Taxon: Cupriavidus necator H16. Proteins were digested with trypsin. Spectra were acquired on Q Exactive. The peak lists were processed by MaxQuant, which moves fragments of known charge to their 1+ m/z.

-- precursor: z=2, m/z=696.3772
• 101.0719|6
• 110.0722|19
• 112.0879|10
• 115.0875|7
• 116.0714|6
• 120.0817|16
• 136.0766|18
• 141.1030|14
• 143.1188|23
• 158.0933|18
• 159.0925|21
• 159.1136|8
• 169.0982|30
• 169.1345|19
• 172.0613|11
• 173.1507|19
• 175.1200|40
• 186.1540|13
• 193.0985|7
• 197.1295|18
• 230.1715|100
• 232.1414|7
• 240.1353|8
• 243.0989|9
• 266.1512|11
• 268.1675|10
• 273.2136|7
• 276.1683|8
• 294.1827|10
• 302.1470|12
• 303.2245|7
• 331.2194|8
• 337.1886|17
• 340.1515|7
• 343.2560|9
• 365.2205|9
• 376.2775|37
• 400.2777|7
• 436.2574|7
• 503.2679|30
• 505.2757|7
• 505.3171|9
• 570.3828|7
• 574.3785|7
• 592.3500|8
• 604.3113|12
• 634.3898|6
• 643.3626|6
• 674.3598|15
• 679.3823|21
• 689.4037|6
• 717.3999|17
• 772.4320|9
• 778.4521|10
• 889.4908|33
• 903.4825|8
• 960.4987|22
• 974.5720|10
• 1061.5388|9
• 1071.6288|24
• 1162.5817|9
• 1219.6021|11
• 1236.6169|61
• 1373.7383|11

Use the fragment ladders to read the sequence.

Precursor m/z = 696.3772, charge = 2+, neutral mass = 1390.740 Da.

y fragments, read from the C-terminus, starting with one water and one proton (19.018):
y1 175.1200: +156.1022 = R
y2 232.1414: +57.0214 = G
y? 889.4908: +657.3494 = an unread stretch
y? 1061.5388: +172.0480 = a gap that fits D + G (order open)
Intact peptide (MH+) less the final y ion: 330.21 = T with the terminal +229.16

b series from the N-terminal end, starting value H+ (1.007):
b1 331.2194: +330.2121 = T with the terminal +229.16
b3 503.2679: +172.0485 = a gap that fits D + G (order open)
b4 604.3113: +101.0434 = T
b5 717.3999: +113.0886 = L/I
b6 903.4825: +186.0826 = W
b7 960.4987: +57.0162 = G

Between the cleavages of b 960.4987 and y 232.1414, by the precursor mass: 200.11 = a gap that fits L/I + S, or T + V (order open)

Reading, N- to C-terminus: [TMT6plex]-T<gap 172.0485>TLWG<gap 200.11>GR (unresolved stretches are given as masses). Read L as L or I.

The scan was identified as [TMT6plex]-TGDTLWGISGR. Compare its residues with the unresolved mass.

GD accounts for the 172.0485 gap (calc. 172.048).
IS accounts for the 200.11 gap (calc. 200.116).
Total: 1390.741 Da calculated, 1390.740 Da from the precursor.

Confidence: almost certain, 99%
Annotation:
mz,ion
112.0879,imm R-NH3
158.0933,y1-NH3
159.0925,imm W
175.1200,y1
230.1715,cleaved tag
232.1414,y2
302.1470,y3-NH3
303.2245,a1
331.2194,b1
503.2679,b3
604.3113,b4
689.4037,a5
717.3999,b5
889.4908,y8
903.4825,b6
960.4987,b7
1061.5388,y10